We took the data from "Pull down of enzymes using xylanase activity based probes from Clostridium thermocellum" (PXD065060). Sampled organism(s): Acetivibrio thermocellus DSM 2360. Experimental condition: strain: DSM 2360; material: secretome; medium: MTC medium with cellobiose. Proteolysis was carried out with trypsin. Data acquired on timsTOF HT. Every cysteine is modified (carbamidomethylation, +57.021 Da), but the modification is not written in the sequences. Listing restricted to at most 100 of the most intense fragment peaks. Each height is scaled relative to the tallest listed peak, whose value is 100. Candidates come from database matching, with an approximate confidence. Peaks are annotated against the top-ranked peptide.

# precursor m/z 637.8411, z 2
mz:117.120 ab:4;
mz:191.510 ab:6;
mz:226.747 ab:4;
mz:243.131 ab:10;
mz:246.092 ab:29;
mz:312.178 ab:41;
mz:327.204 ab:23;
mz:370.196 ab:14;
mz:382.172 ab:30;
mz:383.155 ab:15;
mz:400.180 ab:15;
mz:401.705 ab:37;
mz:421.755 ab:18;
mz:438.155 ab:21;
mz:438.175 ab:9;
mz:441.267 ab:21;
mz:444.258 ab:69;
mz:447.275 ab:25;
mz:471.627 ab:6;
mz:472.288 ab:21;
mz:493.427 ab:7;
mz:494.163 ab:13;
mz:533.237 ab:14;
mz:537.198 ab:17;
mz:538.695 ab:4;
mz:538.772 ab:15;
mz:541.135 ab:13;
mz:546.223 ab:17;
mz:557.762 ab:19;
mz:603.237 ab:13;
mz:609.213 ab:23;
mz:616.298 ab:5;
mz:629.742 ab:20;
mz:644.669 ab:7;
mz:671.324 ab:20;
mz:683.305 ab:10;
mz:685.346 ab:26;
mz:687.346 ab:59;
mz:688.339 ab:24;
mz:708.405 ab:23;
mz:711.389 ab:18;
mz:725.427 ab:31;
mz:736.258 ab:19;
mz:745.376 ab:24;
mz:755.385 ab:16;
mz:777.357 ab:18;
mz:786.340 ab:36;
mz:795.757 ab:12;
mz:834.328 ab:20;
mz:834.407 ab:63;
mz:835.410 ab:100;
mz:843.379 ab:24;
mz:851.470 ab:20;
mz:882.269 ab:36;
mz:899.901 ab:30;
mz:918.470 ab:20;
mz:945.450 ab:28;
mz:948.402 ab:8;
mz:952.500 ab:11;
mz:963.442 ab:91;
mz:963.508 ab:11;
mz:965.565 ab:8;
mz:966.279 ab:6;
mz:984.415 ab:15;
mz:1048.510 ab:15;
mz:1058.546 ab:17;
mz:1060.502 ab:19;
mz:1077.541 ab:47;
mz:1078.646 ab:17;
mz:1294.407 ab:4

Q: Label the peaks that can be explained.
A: 444.258 = y4 | 687.346 = y6 | 834.407 = y7 | 963.442 = y8 | 538.772 = y9++ | 441.267 = b4 | 945.450 = y8-H2O | 1058.546 = y9-H2O | 685.346 = b6-NH3

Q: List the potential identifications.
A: VVIEFNEPATR
P(correct): 0.98

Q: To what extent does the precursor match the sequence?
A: Taking 637.8406 as the calculated m/z, the error equals +0.8 ppm.

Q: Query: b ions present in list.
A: b4.

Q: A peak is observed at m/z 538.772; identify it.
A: Ion y9++ is the peak at m/z 538.772: the last 9 residues (IEFNEPATR), charge 2+.